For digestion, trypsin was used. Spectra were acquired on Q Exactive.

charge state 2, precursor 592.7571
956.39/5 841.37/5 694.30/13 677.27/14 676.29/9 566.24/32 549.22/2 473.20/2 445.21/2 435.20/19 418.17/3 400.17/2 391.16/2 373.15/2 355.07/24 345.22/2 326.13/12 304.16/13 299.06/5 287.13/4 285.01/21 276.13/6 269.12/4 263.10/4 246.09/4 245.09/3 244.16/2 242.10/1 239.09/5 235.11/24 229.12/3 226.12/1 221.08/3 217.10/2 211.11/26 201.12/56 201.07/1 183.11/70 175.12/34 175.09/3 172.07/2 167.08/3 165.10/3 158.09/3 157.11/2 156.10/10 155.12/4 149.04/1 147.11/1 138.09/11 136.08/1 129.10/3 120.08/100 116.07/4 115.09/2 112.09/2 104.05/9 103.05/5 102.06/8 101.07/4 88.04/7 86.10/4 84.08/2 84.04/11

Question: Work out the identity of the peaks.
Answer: 175.12 y1, 304.16 y2, 435.20 y3, 566.24 y4, 694.30 y5, 841.37 y6, 956.39 y7, 229.12 b2, 157.11 y1-H2O, 158.09 y1-NH3, 287.13 y2-NH3, 418.17 y3-NH3, 549.22 y4-NH3, 676.29 y5-H2O, 677.27 y5-NH3, 211.11 b2-H2O, 326.13 b3-H2O, 473.20 b4-H2O, 102.06 a1, 201.12 a2, 235.11 int DF-CO, 263.10 int DF, 276.13 int FQ, 391.16 int DFQ, 84.04 E-H2O immonium, 88.04 D immonium, 101.07 Q immonium, 104.05 M immonium, 112.09 R-NH3 immonium, 120.08 F immonium

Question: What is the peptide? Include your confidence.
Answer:
#1 EVDFQMMER (confidence 0.99)

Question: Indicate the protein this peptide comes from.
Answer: Succinate dehydrogenase cytochrome b558 subunit (sdhC, A0A0B6AK50), residues 126 to 134.

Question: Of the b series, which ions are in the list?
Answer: b2.